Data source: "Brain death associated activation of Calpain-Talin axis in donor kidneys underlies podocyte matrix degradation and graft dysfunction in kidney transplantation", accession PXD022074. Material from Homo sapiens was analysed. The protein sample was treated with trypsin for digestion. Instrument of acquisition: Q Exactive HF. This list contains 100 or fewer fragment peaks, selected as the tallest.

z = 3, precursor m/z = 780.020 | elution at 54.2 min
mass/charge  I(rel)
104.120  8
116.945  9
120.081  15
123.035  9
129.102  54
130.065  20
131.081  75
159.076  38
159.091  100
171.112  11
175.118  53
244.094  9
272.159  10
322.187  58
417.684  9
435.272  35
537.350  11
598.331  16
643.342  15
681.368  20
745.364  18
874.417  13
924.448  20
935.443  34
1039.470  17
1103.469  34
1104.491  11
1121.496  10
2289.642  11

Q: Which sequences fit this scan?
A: SALGDKAYEWNDNEM[Oxidation]YLFR
Probability correct: 99%
Also possible: none close

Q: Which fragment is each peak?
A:
| m/z | ion |
|---|---|
| 120.081 | Imm-F |
| 131.081 | a2 |
| 159.076 | b2 |
| 159.091 | Imm-W |
| 171.112 | internal LG |
| 175.118 | y1 |
| 244.094 | internal NE |
| 272.159 | b3 |
| 322.187 | y2 |
| 435.272 | y3 |
| 598.331 | y4 |
| 643.342 | b7 |
| 681.368 | y5-64 |
| 745.364 | y5 |
| 874.417 | y6 |
| 924.448 | y7-64 |
| 935.443 | b9 |
| 1103.469 | y8 |
| 1104.491 | b10-17 |

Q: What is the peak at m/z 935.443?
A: The ion b9 gives the peak at m/z 935.443; it corresponds to the first 9 residues (SALGDKAYE), charge 1+.

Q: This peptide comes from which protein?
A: Angiotensin-converting enzyme 2 (ACE2, Q9BYF1), residues 626 to 644.

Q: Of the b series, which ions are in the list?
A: b2, b3, b7 and b9.

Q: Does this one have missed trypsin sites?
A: No cut occurred after K6, so the count is 1.